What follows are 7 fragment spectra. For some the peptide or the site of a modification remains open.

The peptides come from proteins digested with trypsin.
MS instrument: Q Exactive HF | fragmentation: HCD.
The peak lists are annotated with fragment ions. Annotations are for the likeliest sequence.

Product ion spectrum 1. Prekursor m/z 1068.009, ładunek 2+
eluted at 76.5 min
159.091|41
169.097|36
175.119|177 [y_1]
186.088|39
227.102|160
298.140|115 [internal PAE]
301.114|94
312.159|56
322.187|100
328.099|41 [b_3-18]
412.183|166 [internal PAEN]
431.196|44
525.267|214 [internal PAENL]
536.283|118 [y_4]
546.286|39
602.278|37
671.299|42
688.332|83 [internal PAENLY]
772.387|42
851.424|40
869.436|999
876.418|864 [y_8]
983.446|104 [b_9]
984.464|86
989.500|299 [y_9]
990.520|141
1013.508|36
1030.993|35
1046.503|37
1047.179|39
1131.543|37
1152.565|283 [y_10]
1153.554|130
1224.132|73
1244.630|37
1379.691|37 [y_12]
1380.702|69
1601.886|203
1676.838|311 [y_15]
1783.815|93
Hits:
- C[Pyro-carbamidomethyl]TTIPAENLYLPGADFVDR	weak

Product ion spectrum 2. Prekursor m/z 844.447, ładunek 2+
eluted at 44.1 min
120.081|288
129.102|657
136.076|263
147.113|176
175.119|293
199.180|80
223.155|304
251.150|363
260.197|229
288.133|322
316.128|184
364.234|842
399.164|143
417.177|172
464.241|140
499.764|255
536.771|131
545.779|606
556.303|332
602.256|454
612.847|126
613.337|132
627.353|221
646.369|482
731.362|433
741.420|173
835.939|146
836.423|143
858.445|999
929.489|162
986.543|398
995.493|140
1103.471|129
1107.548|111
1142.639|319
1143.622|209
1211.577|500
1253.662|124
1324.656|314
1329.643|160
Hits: unassigned

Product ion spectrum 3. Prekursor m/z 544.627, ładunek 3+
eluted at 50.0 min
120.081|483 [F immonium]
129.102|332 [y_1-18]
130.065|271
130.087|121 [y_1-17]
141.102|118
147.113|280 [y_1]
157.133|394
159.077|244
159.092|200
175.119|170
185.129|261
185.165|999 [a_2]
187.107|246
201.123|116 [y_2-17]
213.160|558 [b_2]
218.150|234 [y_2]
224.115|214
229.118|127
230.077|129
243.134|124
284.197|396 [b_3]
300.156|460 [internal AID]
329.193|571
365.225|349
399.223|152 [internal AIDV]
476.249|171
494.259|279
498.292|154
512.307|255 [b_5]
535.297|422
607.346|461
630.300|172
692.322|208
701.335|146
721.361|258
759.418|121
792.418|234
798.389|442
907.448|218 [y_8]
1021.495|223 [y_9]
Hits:
- VIAIDVNQ[Deamidated]GQLDFAK	weak
- VIAIDVNQGQ[Deamidated]LDFAK	very weak
- VIAIDVN[Deamidated]QGQLDFAK	very weak

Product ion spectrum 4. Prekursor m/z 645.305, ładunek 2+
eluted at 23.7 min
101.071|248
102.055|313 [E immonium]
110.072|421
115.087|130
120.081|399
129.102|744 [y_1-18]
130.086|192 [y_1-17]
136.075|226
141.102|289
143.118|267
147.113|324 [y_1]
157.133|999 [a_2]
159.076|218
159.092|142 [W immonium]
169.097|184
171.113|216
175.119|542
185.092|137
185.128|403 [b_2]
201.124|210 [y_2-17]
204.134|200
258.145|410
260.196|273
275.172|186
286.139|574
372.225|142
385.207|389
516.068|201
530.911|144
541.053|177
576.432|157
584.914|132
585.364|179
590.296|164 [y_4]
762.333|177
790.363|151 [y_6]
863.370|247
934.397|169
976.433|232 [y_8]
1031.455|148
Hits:
- ALEGEAEWE[Carbamidomethyl]AK	very weak

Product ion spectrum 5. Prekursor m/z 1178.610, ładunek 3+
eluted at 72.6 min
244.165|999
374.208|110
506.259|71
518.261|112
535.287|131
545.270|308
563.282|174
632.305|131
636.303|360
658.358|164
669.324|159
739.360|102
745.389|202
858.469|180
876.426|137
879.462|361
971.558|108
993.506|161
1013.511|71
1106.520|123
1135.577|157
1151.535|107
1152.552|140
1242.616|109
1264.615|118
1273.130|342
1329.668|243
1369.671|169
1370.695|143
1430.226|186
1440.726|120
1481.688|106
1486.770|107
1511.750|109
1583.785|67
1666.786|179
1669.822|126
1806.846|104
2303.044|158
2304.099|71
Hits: unknown

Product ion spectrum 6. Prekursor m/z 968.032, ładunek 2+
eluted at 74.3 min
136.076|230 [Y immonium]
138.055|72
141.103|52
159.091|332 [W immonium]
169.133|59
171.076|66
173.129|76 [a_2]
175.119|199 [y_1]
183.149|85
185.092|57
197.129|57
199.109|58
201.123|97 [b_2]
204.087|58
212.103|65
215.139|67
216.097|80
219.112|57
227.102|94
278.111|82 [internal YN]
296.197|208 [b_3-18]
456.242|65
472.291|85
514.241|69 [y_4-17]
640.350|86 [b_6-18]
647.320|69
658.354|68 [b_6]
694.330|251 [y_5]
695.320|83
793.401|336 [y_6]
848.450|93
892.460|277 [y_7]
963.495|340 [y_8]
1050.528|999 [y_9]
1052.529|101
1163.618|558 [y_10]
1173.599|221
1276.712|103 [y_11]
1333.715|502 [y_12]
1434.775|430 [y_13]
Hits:
- LSLWTGLLSAVVYNQNR with an M+1 precursor	very strong
Formula: C88H140N24O25; Monoisotopic mass: 1933.0421 Da; Cleavages seen: 11 of 16; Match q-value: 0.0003

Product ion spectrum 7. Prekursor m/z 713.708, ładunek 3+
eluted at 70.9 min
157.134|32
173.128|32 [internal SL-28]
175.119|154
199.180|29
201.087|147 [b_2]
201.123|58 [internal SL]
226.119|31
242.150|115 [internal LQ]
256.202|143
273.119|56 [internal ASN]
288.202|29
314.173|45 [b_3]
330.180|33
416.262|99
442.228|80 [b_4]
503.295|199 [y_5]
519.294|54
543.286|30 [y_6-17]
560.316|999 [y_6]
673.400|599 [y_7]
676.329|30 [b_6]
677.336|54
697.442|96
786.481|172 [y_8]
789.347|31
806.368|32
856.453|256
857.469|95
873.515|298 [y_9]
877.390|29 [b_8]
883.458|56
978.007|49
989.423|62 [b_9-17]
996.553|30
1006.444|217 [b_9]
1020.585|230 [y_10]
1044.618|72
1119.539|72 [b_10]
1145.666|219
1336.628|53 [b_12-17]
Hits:
- AELQYASNELFSLIGS[Formyl]GAIK	strong
Formula: C96H151N23O32; Monoisotopic mass: 2138.0896 Da; Cleavages seen: 12 of 19; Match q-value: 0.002